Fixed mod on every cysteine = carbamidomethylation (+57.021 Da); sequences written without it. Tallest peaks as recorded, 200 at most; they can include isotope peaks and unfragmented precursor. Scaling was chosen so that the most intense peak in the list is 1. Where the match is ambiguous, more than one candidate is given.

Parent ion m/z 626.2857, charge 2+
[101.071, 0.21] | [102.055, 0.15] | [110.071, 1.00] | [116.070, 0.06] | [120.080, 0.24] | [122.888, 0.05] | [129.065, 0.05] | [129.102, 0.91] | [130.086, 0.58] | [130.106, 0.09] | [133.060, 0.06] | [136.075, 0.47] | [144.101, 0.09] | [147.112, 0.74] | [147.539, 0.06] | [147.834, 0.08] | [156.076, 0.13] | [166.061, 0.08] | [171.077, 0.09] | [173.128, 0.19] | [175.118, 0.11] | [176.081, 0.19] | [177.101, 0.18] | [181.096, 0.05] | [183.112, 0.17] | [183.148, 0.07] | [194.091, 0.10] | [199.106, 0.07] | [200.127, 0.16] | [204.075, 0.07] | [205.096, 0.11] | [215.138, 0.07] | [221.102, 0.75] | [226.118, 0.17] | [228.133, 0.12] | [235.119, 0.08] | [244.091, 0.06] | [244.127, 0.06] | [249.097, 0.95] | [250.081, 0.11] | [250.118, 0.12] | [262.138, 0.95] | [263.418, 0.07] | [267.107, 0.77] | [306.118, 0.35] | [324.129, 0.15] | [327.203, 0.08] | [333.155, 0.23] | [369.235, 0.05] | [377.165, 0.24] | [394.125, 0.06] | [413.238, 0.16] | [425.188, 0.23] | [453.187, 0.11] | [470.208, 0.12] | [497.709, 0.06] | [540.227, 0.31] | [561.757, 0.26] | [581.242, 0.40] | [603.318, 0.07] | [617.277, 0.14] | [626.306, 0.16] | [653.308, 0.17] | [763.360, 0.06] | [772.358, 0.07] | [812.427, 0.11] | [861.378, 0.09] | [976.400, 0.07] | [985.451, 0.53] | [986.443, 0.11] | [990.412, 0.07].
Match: EHGFQIYDDK
Posterior probability: 99%
Close rivals: none close
Calculated monoisotopic mass: 1250.5568 Da
Bond coverage: 8 of 9
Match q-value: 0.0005
Order not shown by the fragments: F4-Q5
Matched peaks:
110.07 imm(H)
249.10 b2-18
262.14 y2
129.10 y1-18
267.11 b2
147.11 y1
130.09 y1-17
985.45 y8
136.08 imm(Y)
581.24 b5-18
306.12 b3-18
540.23 y4
561.76 y9^2
120.08 imm(F)
377.17 y3
333.16 int GFQ
101.07 imm(Q)
177.10 int GF-28
653.31 y5
102.06 a1
324.13 b3
617.28 prec-18^2
453.19 b4-18
205.10 int GF
130.11 y1-18+i
990.41 b8
763.36 y6-18
244.13 y2-18
394.13 int YDD

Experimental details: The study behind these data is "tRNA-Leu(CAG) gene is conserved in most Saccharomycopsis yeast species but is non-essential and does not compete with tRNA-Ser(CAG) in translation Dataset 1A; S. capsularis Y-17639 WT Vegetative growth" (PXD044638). The material is from Saccharomycopsis capsularis. Proteolysis was carried out with trypsin. Mass spectrometer used: Q Exactive. Multiply charged fragments may be listed at their singly charged m/z, since the data were charge-deconvoluted.